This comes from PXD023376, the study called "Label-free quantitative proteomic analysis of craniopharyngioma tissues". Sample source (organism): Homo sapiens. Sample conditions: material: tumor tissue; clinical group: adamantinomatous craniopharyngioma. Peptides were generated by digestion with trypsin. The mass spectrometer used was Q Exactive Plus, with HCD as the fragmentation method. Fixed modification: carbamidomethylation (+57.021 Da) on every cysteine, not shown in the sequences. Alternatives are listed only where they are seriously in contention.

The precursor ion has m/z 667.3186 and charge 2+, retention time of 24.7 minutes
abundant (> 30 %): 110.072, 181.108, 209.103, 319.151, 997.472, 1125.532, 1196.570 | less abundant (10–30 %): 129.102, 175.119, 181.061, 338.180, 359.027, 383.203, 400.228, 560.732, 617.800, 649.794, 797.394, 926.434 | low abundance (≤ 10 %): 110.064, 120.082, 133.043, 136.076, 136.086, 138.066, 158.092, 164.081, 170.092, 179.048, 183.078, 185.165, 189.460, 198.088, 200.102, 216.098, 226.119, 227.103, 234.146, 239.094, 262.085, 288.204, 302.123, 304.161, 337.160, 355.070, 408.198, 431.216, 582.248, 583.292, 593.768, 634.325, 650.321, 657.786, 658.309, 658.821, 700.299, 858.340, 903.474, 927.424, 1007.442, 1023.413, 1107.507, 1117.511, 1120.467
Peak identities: 175.119: y1 +R; 400.228: y4 +PGA; 634.325: y6 +AY; 797.394: y7 +Y; 926.434: y8 +Q(deam); 997.472: y9 +A; 1125.532: y10 +Q; 1196.570: y11 +A; 209.103: b2 +HA; 337.160: b3 +Q; 408.198: b4 +A; 700.299: b6 +Q(deam)Y; 158.092: y1-NH3; 383.203: y4-NH3; 319.151: b3-H2O; 181.108: a2; 658.309: precursor-H2O 2+; 200.102: internal AQ; 226.119: internal PGA; 110.072: immonium H; 136.076: immonium Y
Candidate peptides:
1. HAQAQ(deam)YAYPGAR (99%)
Modifications: deamidation on Q5
Chemical formula: C59H84N18O18
Precursor error: +1.2 ppm
Share of listed intensity explained: 66%
Protein match: Nidogen-2 (NID2, Q14112)
Precursor neutral mass: 1332.623 Da
Residues the ladder does not order: A7-Y8, P9-A11